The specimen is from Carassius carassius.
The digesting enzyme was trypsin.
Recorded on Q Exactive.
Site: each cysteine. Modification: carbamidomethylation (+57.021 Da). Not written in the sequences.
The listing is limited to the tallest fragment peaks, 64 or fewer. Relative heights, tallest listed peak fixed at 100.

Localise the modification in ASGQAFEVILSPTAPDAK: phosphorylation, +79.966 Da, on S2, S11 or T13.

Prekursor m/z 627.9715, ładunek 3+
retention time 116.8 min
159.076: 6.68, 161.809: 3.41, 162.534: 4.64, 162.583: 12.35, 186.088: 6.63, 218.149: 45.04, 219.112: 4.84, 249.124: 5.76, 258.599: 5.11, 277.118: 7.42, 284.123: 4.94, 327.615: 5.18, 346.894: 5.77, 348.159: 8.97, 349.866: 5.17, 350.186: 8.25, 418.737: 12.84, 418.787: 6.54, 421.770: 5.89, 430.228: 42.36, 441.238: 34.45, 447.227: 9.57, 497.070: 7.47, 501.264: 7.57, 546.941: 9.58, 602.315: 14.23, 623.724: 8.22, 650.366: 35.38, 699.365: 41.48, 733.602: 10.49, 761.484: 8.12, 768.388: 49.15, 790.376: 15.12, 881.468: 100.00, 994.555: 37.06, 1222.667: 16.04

S11 fits y7++ at 350.186, y6 at 602.315 and y7 at 699.365; the alternative, T13, fails to. A modification at S11 accounts for b2 at 159.076 and b8 at 790.376, whereas one at S2 does not. The modification is placed on S11, which gives ASGQAFEVILS[+79.9663]PTAPDAK.

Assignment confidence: very high
Labelled peaks: 159.076 = b2, 186.088 = int. GQ, 218.149 = y2, 219.112 = int. AF, 249.124 = int. FE-CO, 277.118 = int. FE, 284.123 = int. APD, 350.186 = y7++, 430.228 = y4, 441.238 = y9-H3PO4++, 501.264 = y5, 602.315 = y6, 699.365 = y7, 768.388 = y8-H3PO4, 790.376 = b8, 881.468 = y9-H3PO4, 994.555 = y10-H3PO4, 1222.667 = y12-H3PO4